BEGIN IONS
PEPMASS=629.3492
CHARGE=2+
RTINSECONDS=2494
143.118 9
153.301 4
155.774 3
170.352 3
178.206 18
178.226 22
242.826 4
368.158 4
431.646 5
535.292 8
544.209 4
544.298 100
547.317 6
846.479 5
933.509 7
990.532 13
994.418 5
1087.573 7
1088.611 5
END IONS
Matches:
1. GLPGSGK(+114.04)STLAR, 0.90
Modified residues: a diglycine remnant of ubiquitin on K7
Chemical formula: C52H92N18O18
Bond coverage: 5 of 11
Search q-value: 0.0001
Source protein: 2',3'-cyclic-nucleotide 3'-phosphodiesterase (CNP, P09543)
Position in protein: 57-68
Species: Homo sapiens
Measured neutral mass: 1256.684 Da
Residues the ladder does not order: G1-L2, G6-K7, S8-R12
Peak assignments: y10^2 = 544.30, y9 = 990.53, a2 = 143.12, y10-18^2 = 535.29, y10 = 1087.57, y8 = 933.51, y5 = 547.32, y7 = 846.48

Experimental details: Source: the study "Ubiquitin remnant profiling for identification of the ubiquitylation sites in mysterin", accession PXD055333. Source species: Homo sapiens. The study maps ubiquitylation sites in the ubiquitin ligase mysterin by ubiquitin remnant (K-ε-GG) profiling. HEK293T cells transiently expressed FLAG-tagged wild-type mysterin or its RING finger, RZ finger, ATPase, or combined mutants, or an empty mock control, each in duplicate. Experimental condition: strain: HEK293T; material: cells; genotype: mysterin RING finger and ATPase mutant (H4014N/K2426A/K2775A) overexpression; extract: K-ε-GG ubiquitin remnant peptide enrichment. The proteins underwent trypsin digestion. Spectra were acquired by HCD fragmentation; the instrument was Orbitrap Fusion Lumos.